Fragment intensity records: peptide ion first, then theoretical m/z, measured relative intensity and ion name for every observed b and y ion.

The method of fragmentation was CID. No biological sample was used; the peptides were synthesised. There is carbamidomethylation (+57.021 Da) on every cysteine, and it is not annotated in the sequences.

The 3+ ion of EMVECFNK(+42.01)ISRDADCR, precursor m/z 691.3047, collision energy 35
261.090 30 b2
335.150 160 y2
360.159 20 b3
396.674 70 y6²⁺
440.191 250 y7²⁺
450.177 90 y3
489.201 20 b4
496.733 170 y8²⁺
521.214 70 y4
540.728 40 b8²⁺
581.785 100 y9²⁺
636.241 120 y5
638.807 250 y10²⁺
649.232 10 b5
712.341 400 y11²⁺
718.837 10 b11²⁺
776.350 20 b12²⁺
792.342 969 y6
856.878 999 y13²⁺
869.382 80 b14²⁺
906.412 440 y14²⁺
949.398 20 b15²⁺
1193.533 10 b9

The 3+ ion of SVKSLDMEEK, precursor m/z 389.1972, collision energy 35
147.113 60 y1
187.108 140 b2
203.103 10 y3²⁺
258.163 50 b5²⁺
268.623 110 y4²⁺
276.155 70 y2
315.676 220 b6²⁺
326.136 180 y5²⁺
381.197 340 b7²⁺
382.678 999 y6²⁺
402.235 699 b4
405.198 100 y3
426.194 40 y7²⁺
445.718 50 b8²⁺
490.242 929 y8²⁺
510.239 40 b9²⁺
515.319 40 b5
536.238 200 y4
539.776 70 y9²⁺
630.346 130 b6
651.265 60 y5
851.382 10 y7

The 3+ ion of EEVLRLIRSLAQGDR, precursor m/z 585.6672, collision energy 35
175.119 60 y1
259.092 10 b2
347.167 20 y3
451.744 30 y8²⁺
475.226 40 y4
505.311 90 b8²⁺
508.286 30 y9²⁺
546.263 90 y5
548.827 20 b9²⁺
564.828 80 y10²⁺
605.369 10 b10²⁺
627.346 20 b5
640.888 30 b11²⁺
659.347 40 y6
704.917 30 b12²⁺
733.428 30 b13²⁺
740.430 170 b6
746.379 110 y7
790.941 999 b14²⁺
853.514 20 b7

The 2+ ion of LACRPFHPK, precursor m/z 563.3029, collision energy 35
244.166 280 y2
345.159 20 b3
381.224 10 y3
441.724 80 b7²⁺
471.242 30 y7²⁺
490.250 40 b8²⁺
501.260 90 b4
506.761 30 y8²⁺
528.293 20 y4
625.346 60 y5
745.381 60 b6
781.447 10 y6
882.440 999 b7
941.477 20 y7
979.493 10 b8

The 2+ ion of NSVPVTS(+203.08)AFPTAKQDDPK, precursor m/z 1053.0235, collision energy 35
301.151 10 b3
359.193 30 y3
474.219 10 y4
598.320 10 b6
602.278 20 y5
730.373 40 y6
801.410 430 y7
816.417 40 b14²⁺
873.931 20 b15²⁺
888.431 20 b7
902.952 589 y15²⁺
931.444 90 b16²⁺
979.971 20 b17²⁺
996.002 40 y17²⁺
999.511 320 y9
1146.579 140 y10
1217.616 40 y11
1304.637 20 b11
1507.728 40 y12
1608.775 30 y13
1746.854 50 b15
1804.896 110 y15
1861.881 999 b16

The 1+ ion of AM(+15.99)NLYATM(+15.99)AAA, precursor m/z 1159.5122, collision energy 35
480.212 20 y5
551.249 60 y6
609.270 50 b5
680.307 110 b6
714.313 70 y7
781.355 100 b7
827.397 20 y8
928.390 180 b8
941.440 60 y9
999.427 430 b9
1070.464 999 b10

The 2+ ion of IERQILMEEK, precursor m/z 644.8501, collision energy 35
243.134 30 b2
276.155 220 y2
325.165 30 y5²⁺
399.235 80 b3
405.198 80 y3
442.755 10 b7²⁺
445.736 10 y7²⁺
507.276 20 b8²⁺
523.787 390 y8²⁺
527.294 100 b4
536.238 200 y4
571.797 10 b9²⁺
588.308 70 y9²⁺
640.378 20 b5
753.462 360 b6
762.407 40 y6
884.502 460 b7
890.465 70 y7
1013.545 999 b8
1046.566 70 y8
1142.587 500 b9

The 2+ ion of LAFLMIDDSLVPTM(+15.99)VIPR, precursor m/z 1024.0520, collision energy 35
385.256 20 y3
576.321 10 b5
689.405 10 b6
829.460 999 y7
919.459 20 b8
928.528 170 y8
1006.491 30 b9
1041.613 30 y9
1119.575 90 b10
1128.645 20 y10
1218.644 579 b11
1243.672 20 y11
1358.698 30 y12
1471.782 20 y13
1662.848 20 b15
1775.932 80 b16

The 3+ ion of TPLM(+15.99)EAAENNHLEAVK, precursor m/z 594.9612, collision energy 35
199.108 89 b2
246.181 44 y2
312.192 155 b3
317.218 133 y3
348.706 89 y6²⁺
405.727 44 y7²⁺
446.261 155 y4
459.227 133 b4
462.749 289 y8²⁺
527.270 133 y9²⁺
559.345 378 y5
562.788 355 y10²⁺
588.270 222 b5
598.307 67 y11²⁺
612.769 155 b11²⁺
659.307 89 b6
662.828 777 y12²⁺
669.311 178 b12²⁺
696.404 222 y6
730.344 67 b7
733.833 355 b13²⁺
736.346 999 y13²⁺
769.351 755 b14²⁺
792.888 866 y14²⁺
810.447 200 y7
818.885 222 b15²⁺
841.414 155 y15²⁺
859.387 89 b8
924.490 67 y8
973.430 155 b9
1053.532 67 y9
1087.472 44 b10
1124.569 44 y10

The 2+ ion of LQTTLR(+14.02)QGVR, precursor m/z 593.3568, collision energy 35
175.119 170 y1
242.150 310 b2
274.187 40 y2
315.196 40 y5²⁺
331.209 170 y3
343.198 130 b3
364.227 40 b6²⁺
371.738 80 y6²⁺
422.262 250 y7²⁺
428.256 30 b7²⁺
444.245 110 b4
456.767 90 b8²⁺
459.267 559 y4
472.785 180 y8²⁺
506.301 120 b9²⁺
536.815 260 y9²⁺
557.329 120 b5
629.384 30 y5
727.446 230 b6
742.468 20 y6
843.516 80 y7
855.505 170 b7
912.526 100 b8
944.564 80 y8
1011.595 999 b9

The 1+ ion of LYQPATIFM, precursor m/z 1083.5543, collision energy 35
405.213 30 b3
502.266 20 b4
511.258 20 y4
573.303 40 b5
674.351 130 b6
679.348 709 y6
787.435 999 b7
807.407 140 y7
934.503 410 b8

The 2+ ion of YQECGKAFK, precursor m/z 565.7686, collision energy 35
275.671 20 y5²⁺
292.129 310 b2
294.181 60 y2
365.218 110 y3
420.208 20 y7²⁺
421.172 90 b3
484.237 130 y8²⁺
493.313 20 y4
550.335 110 y5
581.202 20 b4
638.224 20 b5
710.365 300 y6
766.319 50 b6
837.356 80 b7
839.408 999 y7
967.467 40 y8
984.424 190 b8